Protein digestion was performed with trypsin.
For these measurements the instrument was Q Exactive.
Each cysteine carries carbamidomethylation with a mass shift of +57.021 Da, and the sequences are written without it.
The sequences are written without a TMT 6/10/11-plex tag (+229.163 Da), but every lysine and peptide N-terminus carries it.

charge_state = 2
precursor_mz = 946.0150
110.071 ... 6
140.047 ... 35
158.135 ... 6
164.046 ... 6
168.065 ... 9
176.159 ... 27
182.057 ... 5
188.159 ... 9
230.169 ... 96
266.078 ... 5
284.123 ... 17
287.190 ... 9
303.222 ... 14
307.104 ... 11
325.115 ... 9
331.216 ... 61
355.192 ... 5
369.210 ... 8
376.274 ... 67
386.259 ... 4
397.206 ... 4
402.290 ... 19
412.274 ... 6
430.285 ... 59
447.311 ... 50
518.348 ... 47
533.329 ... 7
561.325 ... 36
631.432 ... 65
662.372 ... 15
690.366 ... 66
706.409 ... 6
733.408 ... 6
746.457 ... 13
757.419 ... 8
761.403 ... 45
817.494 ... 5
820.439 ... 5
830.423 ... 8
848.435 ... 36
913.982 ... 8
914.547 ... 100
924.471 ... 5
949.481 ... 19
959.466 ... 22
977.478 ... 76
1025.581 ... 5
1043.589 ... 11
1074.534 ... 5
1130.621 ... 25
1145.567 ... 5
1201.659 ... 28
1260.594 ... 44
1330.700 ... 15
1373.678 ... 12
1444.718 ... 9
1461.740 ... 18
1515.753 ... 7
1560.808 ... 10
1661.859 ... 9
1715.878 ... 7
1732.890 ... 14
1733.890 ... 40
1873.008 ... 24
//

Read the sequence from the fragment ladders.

Neutral mass 1890.015 Da (precursor m/z 946.0150, 2+).

Starting from water plus a proton (19.018), the y series reads from the C-terminus:
y1 376.274: +357.256 = K(+229.16)
y2 447.311: +71.037 = A
y3 518.348: +71.037 = A
y4 631.432: +113.084 = L/I
y5 746.457: +115.025 = D
y6 817.494: +71.037 = A
y7 914.547: +97.053 = P
y8 1043.589: +129.042 = E
y9 1130.621: +87.032 = S
y10 1201.659: +71.038 = A
y11 1330.700: +129.041 = E
y12 1461.740: +131.040 = M
y13 1560.808: +99.068 = V
Whole peptide (MH+) minus the last y ion: 330.21 = T with the terminal +229.16

b-ion ladder, read starting at the N-terminus, from a single proton (1.007):
b1 331.216: +330.209 = T with the terminal +229.16
b2 430.285: +99.069 = V
b3 561.325: +131.040 = M
b4 690.366: +129.041 = E
b5 761.403: +71.037 = A
b6 848.435: +87.032 = S
b7 977.478: +129.043 = E
b8 1074.534: +97.056 = P
b9 1145.567: +71.033 = A
b10 1260.594: +115.027 = D
b11 1373.678: +113.084 = L/I
b12 1444.718: +71.040 = A
b13 1515.753: +71.035 = A
Gap between the last b ion and the whole peptide (MH+, less water): 357.26 = K(+229.16)

Spectrum assigned to TVMEASEPADIAAK (calc. 1890.017 Da). The masses do not tell L from I, so that choice is not read from the ladders.

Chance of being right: 99%
Identified fragments:
914.55	y7+
230.17	cleaved tag
977.48	b7+
376.27	y1+
690.37	b4+
631.43	y4+
331.22	b1+
430.29	b2+
447.31	y2+
518.35	y3+
761.40	b5+
1260.59	b10+
848.44	b6+
561.33	b3+
1201.66	y10+
1130.62	y9+
959.47	b7-H2O+
949.48	a7+
402.29	a2+
1461.74	y12+
284.12	int PAD
662.37	a4+
1330.70	y11+
303.22	a1+
746.46	y5+
1373.68	b11+
1043.59	y8+
1560.81	y13+
1444.72	b12+
830.42	b6-H2O+
533.33	a3+
1515.75	b13+
733.41	a5+
412.27	b2-H2O+
1145.57	b9+
820.44	a6+
817.49	y6+
1074.53	b8+
1025.58	y8-H2O+
397.21	int PADI